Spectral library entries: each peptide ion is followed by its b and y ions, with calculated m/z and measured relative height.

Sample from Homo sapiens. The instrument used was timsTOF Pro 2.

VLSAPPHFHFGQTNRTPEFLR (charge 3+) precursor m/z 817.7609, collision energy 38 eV
371.229	78	b4
435.271	76	y3
468.282	36	b5
631.336	60	y10^2
661.367	83	y5
702.393	51	b7
801.910	93	y13^2
849.462	37	b8
943.974	71	y15^2
944.484	44	b17^2
992.500	100	y16^2
1041.027	73	y17^2
1076.545	76	y18^2
1120.061	89	y19^2
1176.603	94	y20^2

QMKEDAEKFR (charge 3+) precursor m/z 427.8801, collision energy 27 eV
322.187	34	y2
383.198	50	y6^2
388.201	79	b3
450.282	100	y3
579.325	61	y4
765.389	79	y6
894.432	72	y7

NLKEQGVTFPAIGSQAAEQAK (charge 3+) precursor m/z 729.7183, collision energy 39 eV
228.134	49	b2
346.208	29	y3
435.738	86	b8^2
475.251	43	y4
485.272	50	b4
546.288	16	y5
557.798	52	b10^2
585.809	71	y12^2
593.317	62	b11^2
613.330	100	b5
617.325	47	y6
659.344	46	y13^2
670.352	47	b6
678.370	62	b13^2
745.384	34	y7
769.420	51	b7
832.416	58	y8
870.468	8	b8
889.437	62	y9
980.510	60	y19^2
1002.521	56	y10
1017.536	47	b9
1073.559	34	y11
1170.611	29	y12
1185.626	57	b11

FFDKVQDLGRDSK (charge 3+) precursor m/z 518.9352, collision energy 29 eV
234.145	28	y2
295.144	19	b2
338.193	35	y6^2
349.172	25	y3
395.706	17	y7^2
410.171	29	b3
440.714	37	b7^2
538.266	27	b4
562.294	54	y5
573.317	57	y10^2
630.831	100	y11^2
637.334	21	b5
661.330	48	b11^2
675.378	55	y6
704.365	57	y12^2
704.846	33	b12^2
765.393	21	b6
790.405	57	y7
880.420	24	b7
918.464	21	y8
1017.532	21	y9
1145.627	13	y10

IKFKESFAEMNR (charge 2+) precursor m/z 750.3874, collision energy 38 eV
242.186	64	b2
389.255	100	b3
420.202	73	y3
517.350	94	b4
620.282	42	y5
646.392	96	b5
733.424	10	b6
767.350	58	y6
854.383	100	y7
880.493	41	b7
983.425	70	y8
1111.520	47	y9
1211.613	44	b10
1258.589	58	y10

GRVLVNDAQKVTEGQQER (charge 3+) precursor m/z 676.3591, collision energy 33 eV
304.162	59	y2
426.282	70	b4
477.262	77	b9^2
525.351	40	b5
537.781	54	y9^2
560.279	54	y4
590.844	100	b11^2
617.300	46	y5
637.328	69	y11^2
639.394	41	b6
705.889	66	b13^2
746.343	19	y6
754.421	48	b7
798.429	52	b15^2
825.458	32	b8
847.390	39	y7
926.979	88	b17^2
946.459	43	y8
953.516	32	b9
985.524	26	y17^2
1074.554	8	y9
1081.611	45	b10

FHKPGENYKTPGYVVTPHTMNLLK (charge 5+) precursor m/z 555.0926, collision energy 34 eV
285.135	12	b2
373.281	55	y3
413.230	41	b3
428.739	99	y7^2
477.266	83	y8^2
487.230	80	b8^2
487.324	76	y4
510.282	38	b4
551.277	84	b9^2
577.324	71	y10^2
601.801	67	b10^2
618.364	90	y5
650.328	8	b11^2
678.838	55	b12^2
696.346	69	b6
708.389	57	y12^2
719.412	59	y6
736.900	98	y13^2
760.370	49	b13^2
785.427	55	y14^2
810.389	100	b7
856.471	79	y7
953.524	99	y8
973.453	46	b8
1054.571	60	y9
1101.548	41	b9
1153.640	24	y10
1200.084	8	b21^2
1252.708	49	y11

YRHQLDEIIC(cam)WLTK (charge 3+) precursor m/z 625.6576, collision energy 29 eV
248.160	83	y2
320.172	96	b2
407.204	78	b6^2
457.231	100	b3
467.265	72	y7^2
471.725	73	b7^2
528.267	50	b8^2
584.809	66	b9^2
664.824	63	b10^2
707.354	64	y5
757.864	77	b11^2
813.400	34	b6
814.406	82	b12^2
820.439	49	y6
933.523	41	y7
942.443	37	b7
1055.527	8	b8
1062.565	64	y8
1177.592	58	y9

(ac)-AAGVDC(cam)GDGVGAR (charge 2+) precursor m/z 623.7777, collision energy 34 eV
402.246	10	y4
456.209	65	b5
459.267	60	y5
574.294	90	y6
631.316	78	y7
791.346	67	y8
906.373	100	y9
944.378	46	b10
1001.399	9	b11
1005.442	62	y10
1062.463	58	y11

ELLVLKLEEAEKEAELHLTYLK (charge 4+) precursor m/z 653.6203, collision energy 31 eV
260.197	72	y2
444.271	46	y7^2
524.308	55	y4
568.370	50	b5
608.832	97	y10^2
637.392	54	y5
672.880	81	y11^2
737.401	100	y12^2
762.930	10	b13^2
772.920	43	y13^2
774.451	8	y6
837.441	40	y14^2
862.969	75	b15^2
887.535	21	y7
901.962	42	y15^2
938.592	33	b8
1016.578	44	y8
1022.552	56	y17^2
1087.615	48	y9
1216.657	74	y10
1267.714	54	b11